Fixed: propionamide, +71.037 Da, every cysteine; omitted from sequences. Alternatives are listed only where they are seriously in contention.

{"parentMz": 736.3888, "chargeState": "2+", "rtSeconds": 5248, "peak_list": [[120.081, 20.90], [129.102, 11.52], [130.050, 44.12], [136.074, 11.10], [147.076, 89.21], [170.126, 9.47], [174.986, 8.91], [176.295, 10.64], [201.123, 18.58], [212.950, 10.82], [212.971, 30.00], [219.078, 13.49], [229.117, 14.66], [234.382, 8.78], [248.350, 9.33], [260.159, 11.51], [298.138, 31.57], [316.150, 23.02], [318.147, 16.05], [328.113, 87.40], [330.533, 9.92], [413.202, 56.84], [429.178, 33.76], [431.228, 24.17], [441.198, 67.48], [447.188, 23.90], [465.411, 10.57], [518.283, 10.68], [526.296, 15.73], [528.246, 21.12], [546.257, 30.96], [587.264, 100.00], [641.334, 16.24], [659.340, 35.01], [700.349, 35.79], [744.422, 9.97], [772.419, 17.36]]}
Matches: {"DLSMVILLPDDIQ": 0.99}
Mods: none
Molecular formula: C65H110N14O22S
Monoisotopic mass: 1470.7640 Da
Error: -0.6 ppm
Cleavages seen: 9 of 12
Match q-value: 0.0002
Source protein: Leukocyte elastase inhibitor (SERPINB1, Q1JPB0)
Protein positions: 224-236
Protein's organism: Bos taurus
Specificity: one end was not made by the enzyme
What each peak is: 130.050 is y1-17, 147.076 is y1, 201.123 is a2, 219.078 is internal SM, 229.117 is b2, 260.159 is y2, 298.138 is b3-18, 316.150 is b3, 318.147 is internal SMV, 328.113 is internal PDD, 429.178 is b4-18, 431.228 is internal LSMV, 441.198 is internal LPDD, 447.188 is b4, 528.246 is b5-18, 546.257 is b5, 587.264 is y5, 641.334 is b6-18, 659.340 is b6, 700.349 is y6, 772.419 is b7

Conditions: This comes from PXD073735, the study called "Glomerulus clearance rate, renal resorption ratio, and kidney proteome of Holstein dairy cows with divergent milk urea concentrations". Biological source: Bos taurus. Conditions of this sample: strain: German Holstein; material: kidney cortex and medulla; medium: total mixed ration, 15% crude protein. Peptides were generated by digestion with trypsin. The measurements were made on Q Exactive HF.